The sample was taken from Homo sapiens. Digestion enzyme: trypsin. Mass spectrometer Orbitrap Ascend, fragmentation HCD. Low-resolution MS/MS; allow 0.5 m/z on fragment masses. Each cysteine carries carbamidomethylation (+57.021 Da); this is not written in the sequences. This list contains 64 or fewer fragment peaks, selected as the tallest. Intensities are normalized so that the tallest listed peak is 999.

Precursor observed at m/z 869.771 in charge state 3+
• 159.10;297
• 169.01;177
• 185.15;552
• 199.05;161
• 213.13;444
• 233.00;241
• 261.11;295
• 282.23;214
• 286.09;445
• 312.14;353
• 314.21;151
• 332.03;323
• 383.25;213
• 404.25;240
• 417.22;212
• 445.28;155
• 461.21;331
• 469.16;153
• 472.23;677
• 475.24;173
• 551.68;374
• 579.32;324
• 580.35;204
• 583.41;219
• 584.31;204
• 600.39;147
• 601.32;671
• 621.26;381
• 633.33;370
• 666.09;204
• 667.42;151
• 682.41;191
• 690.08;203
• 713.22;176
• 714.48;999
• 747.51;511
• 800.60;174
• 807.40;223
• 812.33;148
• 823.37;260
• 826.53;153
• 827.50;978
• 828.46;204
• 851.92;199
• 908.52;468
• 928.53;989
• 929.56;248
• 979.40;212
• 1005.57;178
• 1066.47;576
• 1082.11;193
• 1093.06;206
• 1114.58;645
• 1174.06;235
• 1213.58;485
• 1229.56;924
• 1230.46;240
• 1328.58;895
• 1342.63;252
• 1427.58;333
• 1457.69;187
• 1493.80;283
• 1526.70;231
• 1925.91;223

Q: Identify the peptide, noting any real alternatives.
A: YPALTK(+8.01)PENQDIDWTLLEGETR(+10.01)
ID confidence: confident, 99%
Alternative assignments: none found

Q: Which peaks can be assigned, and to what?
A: y1 +R(+10.01) = 185.15, y2 +T = 286.09, y4 +GE = 472.23, y5 +E = 601.32, y6 +L = 714.48, y7 +L = 827.50, y8 +T = 928.53, y9 +W = 1114.58, y10 +D = 1229.56, y11 +I = 1342.63, y12 +D = 1457.69, y16 = 1925.91, y18^2 +TK(+8.01) = 1082.11, y20^2 +AL = 1174.06, b2 +YP = 261.11, b3 +A = 332.03, b4 +L = 445.28, b6 +TK(+8.01) = 682.41, b8 +PE = 908.52, b11^2 +NQD = 633.33, b12^2 +I = 690.08, b13 +D = 1493.80, b13^2 = 747.51, b3-18 = 314.21, b9-17 = 1005.57, a4 = 417.22, imm. W = 159.10, y7+i = 828.46, y8+i = 929.56, y10+i = 1230.46

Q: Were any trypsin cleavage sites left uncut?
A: No site was missed.

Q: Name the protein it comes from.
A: Plastin-3 (PLS3, P13797), residues 377 to 398.

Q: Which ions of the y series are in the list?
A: y1, y2, y4, y5, y6, y7, y8, y9, y10, y11, y12, y16, y18 and y20.